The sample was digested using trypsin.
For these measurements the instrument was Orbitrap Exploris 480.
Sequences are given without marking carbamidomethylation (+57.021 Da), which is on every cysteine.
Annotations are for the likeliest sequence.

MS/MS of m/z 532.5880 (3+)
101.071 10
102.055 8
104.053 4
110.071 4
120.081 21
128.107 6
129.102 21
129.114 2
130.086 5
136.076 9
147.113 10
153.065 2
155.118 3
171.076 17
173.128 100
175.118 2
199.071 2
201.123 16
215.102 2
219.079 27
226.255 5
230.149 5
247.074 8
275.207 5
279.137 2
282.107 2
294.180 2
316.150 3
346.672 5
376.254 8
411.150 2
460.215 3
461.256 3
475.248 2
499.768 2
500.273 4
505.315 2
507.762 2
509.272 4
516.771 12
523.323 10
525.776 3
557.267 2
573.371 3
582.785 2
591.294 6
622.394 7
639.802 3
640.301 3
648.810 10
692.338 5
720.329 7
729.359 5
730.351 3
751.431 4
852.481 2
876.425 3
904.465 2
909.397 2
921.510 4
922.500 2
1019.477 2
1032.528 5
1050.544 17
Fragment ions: 147.113 is y1 +K; 294.180 is y2 +F; 509.272 is y5 +SGA; 729.359 is y7 +GY; 876.425 is y8 +F; 460.215 is b4; 557.267 is b5 +P; 279.137 is b5(2+); 720.329 is b6 +Y; 129.102 is y1-H2O; 130.086 is y1-NH3; 692.338 is a6; 102.055 is immonium E; 120.081 is immonium F; 129.114 is immonium R; 136.076 is immonium Y
Assignment: SSREPYFGYSGAFK
Assignment confidence: high
Mass error: +0.4 ppm | Intensity explained: 24% | Specificity: one end was not made by the enzyme | Order taken from the database: S1-E4, G8-Y9, S10-A12